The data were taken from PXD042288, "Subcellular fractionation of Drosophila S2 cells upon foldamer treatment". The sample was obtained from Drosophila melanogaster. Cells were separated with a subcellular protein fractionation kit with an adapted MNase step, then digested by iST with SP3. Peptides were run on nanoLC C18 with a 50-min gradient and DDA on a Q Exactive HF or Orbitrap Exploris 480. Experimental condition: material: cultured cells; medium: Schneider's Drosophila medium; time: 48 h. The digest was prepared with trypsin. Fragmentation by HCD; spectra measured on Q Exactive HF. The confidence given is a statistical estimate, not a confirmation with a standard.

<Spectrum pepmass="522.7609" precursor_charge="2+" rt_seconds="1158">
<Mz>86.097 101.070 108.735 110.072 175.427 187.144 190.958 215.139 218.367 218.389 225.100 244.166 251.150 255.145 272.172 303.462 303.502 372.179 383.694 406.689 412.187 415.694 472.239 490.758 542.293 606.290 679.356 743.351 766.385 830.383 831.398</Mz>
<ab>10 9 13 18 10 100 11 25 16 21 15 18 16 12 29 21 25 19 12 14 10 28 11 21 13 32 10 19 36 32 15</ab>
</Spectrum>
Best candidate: TLSHSQM[+15.9949]PK
ID confidence: 0.99
Competing matches: -
Mods: oxidation on M7
Calculated monoisotopic mass: 1043.5070 Da
Error: +0.3 ppm
Bond coverage: 5 of 8
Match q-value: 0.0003
Order not fixed by the main ion series: S5-M7, P8-K9
Fragment ions:
  86.097 L/I immonium
  101.070 Q immonium
  110.072 H immonium
  187.144 a2+
  215.139 b2+
  225.100 SH internal
  244.166 y2+
  372.179 y6++
  383.694 y7-CH4SO++
  406.689 y7-H2O++
  415.694 y7++
  472.239 y8++
  490.758 parent-CH4SO++
  542.293 y5-CH4SO+
  606.290 y5+
  679.356 y6-CH4SO+
  743.351 y6+
  766.385 y7-CH4SO+
  830.383 y7+